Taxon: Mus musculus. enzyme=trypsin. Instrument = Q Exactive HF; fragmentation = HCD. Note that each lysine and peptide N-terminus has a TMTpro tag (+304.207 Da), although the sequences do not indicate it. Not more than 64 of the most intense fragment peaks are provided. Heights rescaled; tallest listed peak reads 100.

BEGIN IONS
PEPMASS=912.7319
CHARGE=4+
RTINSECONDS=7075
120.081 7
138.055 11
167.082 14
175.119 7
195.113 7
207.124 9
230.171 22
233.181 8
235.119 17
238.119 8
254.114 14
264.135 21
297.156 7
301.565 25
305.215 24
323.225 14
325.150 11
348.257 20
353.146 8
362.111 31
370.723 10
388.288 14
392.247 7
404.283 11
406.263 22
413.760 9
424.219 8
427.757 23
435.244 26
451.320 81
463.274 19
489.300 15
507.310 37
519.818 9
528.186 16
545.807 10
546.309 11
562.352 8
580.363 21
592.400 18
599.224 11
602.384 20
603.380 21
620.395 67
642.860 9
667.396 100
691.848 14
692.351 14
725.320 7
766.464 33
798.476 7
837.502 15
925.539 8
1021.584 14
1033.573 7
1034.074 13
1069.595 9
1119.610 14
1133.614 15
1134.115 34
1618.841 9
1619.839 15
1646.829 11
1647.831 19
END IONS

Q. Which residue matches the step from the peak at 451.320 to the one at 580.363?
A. The two peaks differ by 129.043; this matches glutamate (E), residue mass 129.043.

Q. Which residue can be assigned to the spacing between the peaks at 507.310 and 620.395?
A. gap=113.085; residue=leucine or isoleucine (L/I); residue mass=113.084

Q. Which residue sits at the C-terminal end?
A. Lysine, i.e. K.

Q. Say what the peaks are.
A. internal-PP (195.113), internal-PH-28 (207.124), internal-PH (235.119), cleaved tag (305.215), internal-PPS(+79.97) (362.111), b1 (406.263), b5^2 (427.757), y1 (451.320), b6^2 (463.274), b2-18 (489.300), b2 (507.310), b7^2 (519.818), y8-98^2 (545.807), y8-98^2 M+1 (546.309), y2-18 (562.352), y2 (580.363), a3 (592.400), b3-18 (602.384), b3 (620.395), y10-98^2 (642.860), y3 (667.396), y10^2 (691.848), y10^2 M+1 (692.351), y4 (766.464), y5 (837.502), b6 (925.539), y7 (1021.584), b16^2 (1033.573), b16^2 M+1 (1034.074), b18^2 (1133.614), b18^2 M+1 (1134.115)

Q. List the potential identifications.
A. TTIPHALLTWRPTSGEAEPPS(+79.97)PSAVSEK (prob. 98%)

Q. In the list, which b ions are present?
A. b1, b2, b3, b5, b6, b7, b16 and b18.

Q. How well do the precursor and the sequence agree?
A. Calculated m/z: 912.7296; error: +2.5 ppm.